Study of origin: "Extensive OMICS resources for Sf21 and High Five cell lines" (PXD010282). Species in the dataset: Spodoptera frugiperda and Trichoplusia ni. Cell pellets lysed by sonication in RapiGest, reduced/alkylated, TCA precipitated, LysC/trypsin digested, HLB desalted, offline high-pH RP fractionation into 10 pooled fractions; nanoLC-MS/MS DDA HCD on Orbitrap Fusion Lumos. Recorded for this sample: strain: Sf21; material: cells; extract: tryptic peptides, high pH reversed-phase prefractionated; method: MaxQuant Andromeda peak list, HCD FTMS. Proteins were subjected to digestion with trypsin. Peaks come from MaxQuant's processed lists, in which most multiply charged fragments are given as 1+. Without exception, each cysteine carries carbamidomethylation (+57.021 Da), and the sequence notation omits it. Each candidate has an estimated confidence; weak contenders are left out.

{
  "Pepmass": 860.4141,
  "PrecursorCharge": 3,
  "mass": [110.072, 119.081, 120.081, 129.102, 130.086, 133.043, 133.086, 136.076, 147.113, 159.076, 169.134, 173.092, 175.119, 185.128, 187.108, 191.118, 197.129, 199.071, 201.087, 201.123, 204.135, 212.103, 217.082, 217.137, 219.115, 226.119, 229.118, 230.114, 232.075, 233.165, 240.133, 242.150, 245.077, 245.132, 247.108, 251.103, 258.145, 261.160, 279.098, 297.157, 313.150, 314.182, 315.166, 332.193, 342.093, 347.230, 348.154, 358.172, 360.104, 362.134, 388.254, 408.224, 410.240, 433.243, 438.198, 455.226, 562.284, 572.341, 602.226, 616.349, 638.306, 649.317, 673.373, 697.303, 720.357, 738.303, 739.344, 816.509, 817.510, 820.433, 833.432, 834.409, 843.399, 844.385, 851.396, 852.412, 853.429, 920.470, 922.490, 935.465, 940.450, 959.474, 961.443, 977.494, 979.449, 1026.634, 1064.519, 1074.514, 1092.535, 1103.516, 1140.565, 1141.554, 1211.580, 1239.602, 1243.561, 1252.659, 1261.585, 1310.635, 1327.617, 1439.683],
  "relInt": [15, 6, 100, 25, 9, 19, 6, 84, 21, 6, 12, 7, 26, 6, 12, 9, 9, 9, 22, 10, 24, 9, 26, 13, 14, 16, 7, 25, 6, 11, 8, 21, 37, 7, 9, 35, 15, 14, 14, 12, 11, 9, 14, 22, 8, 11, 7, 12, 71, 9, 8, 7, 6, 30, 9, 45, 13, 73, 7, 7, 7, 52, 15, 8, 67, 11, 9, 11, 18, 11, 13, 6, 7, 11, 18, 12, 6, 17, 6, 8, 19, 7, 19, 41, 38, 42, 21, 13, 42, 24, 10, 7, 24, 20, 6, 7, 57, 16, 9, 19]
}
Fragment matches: 120.081: immonium F; 136.076: immonium Y; 360.104: b_3+; 720.357: y_7+; 649.317: y_6+; 1092.535: b_9+; 977.494: y_10+; 979.449: b_8+; 245.077: b_2+; 433.243: y_4+; 217.082: a_2+; 129.102: y_1-H2O+; 230.114: int(TQ); 204.135: y_2+; 332.193: y_3+; 201.087: int(AE); 147.113: y_1+; 242.150: int(LQ); 1239.602: b_10+; 1439.683: b_12+; 961.443: b_8-H2O+; 851.396: b_7+; 920.470: y_9+; 1310.635: b_11+; 258.145: int(GSL); 110.072: immonium H; 261.160: int(LF); 219.115: int(FA); 315.166: y_3-NH3+; 562.284: y_5+; 1074.514: b_9-H2O+; 833.432: y_8+; 187.108: y_2-NH3+; 233.165: int(LF-CO); 738.303: b_6+; 201.123: int(SL); 1140.565: y_11+; 212.103: int(TQ-H2O); 191.118: int(FA-CO); 314.182: y_3-H2O+; 130.086: y_1-NH3+; 342.093: b_3-H2O+; 240.133: int(GSL-H2O); 348.154: int(FAE); 229.118: int(DL); 173.092: int(AE-CO); 959.474: y_10-H2O+; 159.076: int(AS); 185.128: int(LA)
Candidate: EDDLQHLQLFAEYGSLASETQGK
Estimated confidence: near certain, 99%
Modifications: none
Formula: C112H171N29O41
Theoretical neutral mass: 2578.2187 Da
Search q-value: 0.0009
Measured neutral mass: 2578.220 Da
Residues whose order the peaks leave open: E1-D2, L4-H6